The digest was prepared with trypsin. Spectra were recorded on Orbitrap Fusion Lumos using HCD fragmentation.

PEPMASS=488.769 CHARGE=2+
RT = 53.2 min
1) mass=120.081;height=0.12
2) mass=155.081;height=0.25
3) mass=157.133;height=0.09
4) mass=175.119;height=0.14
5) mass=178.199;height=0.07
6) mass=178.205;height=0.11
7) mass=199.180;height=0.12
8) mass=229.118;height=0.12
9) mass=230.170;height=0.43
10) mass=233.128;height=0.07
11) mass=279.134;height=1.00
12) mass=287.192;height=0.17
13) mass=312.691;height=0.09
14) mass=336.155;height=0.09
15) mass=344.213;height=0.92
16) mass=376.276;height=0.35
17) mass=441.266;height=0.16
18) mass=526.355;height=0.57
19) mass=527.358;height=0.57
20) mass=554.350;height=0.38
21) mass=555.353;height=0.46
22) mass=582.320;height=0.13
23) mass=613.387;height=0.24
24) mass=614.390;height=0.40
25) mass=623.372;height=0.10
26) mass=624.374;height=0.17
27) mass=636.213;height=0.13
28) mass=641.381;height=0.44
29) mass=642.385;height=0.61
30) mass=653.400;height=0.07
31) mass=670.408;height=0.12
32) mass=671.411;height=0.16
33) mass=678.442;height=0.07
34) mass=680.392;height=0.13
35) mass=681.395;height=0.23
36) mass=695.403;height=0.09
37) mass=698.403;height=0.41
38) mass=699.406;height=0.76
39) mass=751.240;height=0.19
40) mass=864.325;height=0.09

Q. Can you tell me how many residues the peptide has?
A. It has 8 residues.

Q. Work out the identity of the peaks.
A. 279.134 y(2)+; 344.213 b(2)+; 526.355 a(4)+; 641.381 b(5)+; 230.170 intact tag; 698.403 b(6)+; 554.350 b(4)+; 613.387 a(5)+; 287.192 b(1)+; 441.266 b(3)+; 680.392 b(6)-H2O+; 670.408 a(6)+; 623.372 b(5)-H2O+; 336.155 y(3)+

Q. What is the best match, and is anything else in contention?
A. [TMT6plex]-GGPLSGPY
Confidence: 99%

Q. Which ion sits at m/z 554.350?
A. m/z 554.350 is assigned as b(4)+, that is, the first 4 residues (GGPL), charge 1+.

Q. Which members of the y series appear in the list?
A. y2 and y3.

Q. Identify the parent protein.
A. Carbonic anhydrase 3 (Ca3, P16015), residues 81 to 88.